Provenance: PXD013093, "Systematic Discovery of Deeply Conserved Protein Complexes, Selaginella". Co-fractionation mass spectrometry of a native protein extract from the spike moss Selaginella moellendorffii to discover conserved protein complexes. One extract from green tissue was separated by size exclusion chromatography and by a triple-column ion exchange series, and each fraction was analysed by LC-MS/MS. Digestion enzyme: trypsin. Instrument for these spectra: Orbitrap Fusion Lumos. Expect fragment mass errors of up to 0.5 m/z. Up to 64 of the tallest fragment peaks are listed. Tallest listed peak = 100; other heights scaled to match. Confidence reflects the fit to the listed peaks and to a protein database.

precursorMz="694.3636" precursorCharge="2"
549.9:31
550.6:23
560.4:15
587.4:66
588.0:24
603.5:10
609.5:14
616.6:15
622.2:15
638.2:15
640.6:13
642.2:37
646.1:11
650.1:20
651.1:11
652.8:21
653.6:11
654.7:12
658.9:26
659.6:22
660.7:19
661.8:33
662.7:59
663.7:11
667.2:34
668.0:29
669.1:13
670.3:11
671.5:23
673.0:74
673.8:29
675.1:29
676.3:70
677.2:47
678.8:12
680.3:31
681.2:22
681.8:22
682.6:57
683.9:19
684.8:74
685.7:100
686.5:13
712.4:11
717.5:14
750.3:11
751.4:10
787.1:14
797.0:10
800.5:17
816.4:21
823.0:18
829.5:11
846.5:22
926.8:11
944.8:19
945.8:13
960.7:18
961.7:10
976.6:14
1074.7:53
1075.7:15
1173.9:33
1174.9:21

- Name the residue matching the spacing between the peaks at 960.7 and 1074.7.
  Delta = 114.0; match: asparagine (N) (residue mass 114.0).

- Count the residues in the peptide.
  Residues: 12.

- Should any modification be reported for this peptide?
  No modification to report.

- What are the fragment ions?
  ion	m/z
y10^2	587.4
y5	603.5
b6	671.5
p-H2O^2	685.7
y6	717.5
y7	846.5
y8	960.7
y8 13C	961.7
y9	1074.7
y9 13C	1075.7
y10	1173.9
y10 13C	1174.9

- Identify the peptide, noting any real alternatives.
  1. TIVNNENSDIIR - 0.99

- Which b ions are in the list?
  b6.

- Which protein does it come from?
  GST C-terminal domain-containing protein (SELMODRAFT_101927, D8RU01), residues 139 to 150.